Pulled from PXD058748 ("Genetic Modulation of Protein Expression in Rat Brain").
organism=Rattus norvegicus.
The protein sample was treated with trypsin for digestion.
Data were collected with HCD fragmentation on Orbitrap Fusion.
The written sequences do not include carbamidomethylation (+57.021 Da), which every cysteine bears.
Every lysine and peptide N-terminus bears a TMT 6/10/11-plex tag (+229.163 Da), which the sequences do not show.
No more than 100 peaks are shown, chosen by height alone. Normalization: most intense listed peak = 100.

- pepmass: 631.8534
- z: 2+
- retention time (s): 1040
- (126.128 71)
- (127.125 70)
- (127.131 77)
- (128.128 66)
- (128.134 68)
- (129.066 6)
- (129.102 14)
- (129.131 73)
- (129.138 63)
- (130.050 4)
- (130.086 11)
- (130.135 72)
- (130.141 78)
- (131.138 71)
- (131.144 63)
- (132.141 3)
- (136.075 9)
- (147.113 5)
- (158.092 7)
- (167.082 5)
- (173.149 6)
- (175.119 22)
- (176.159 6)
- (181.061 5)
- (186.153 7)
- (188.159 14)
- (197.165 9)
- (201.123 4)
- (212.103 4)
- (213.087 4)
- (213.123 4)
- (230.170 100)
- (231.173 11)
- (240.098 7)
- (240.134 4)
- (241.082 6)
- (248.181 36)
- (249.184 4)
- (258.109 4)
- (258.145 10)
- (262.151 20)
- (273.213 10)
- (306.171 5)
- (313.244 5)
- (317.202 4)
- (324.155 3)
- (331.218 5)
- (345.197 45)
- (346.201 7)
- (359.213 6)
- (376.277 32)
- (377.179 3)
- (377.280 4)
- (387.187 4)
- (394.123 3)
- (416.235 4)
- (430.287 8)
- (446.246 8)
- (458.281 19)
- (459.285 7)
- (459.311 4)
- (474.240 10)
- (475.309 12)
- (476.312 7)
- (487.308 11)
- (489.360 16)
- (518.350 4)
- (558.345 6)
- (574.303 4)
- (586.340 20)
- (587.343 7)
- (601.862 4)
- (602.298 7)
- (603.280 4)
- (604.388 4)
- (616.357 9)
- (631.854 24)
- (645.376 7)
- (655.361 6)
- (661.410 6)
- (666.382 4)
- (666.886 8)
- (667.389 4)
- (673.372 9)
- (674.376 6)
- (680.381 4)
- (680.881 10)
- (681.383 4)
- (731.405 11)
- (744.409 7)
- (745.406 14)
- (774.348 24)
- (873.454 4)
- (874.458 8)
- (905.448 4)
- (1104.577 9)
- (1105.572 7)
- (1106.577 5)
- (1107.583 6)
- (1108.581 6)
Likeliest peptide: DEQGDLK
Match confidence: very high
Chemical formula: C48[13C]8H93N11[15N]2O19
Backbone bonds with an ion: 6 of 6
Order not fixed by the main ion series: none
Explained peaks:
230.170,tag ion
130.141,reporter
127.131,reporter
129.131,reporter
130.135,reporter
126.128,reporter
131.138,reporter
127.125,reporter
128.134,reporter
128.128,reporter
129.138,reporter
131.144,reporter
345.197,b1
376.277,y1
774.348,b5
631.854,prec 2+
489.360,y2
231.173,tag ion isotope
474.240,b2
446.246,a2
346.201,b1 isotope
602.298,b3
661.410,y4
574.303,a3
317.202,a1
377.280,y1 isotope
604.388,y3
132.141,reporter isotope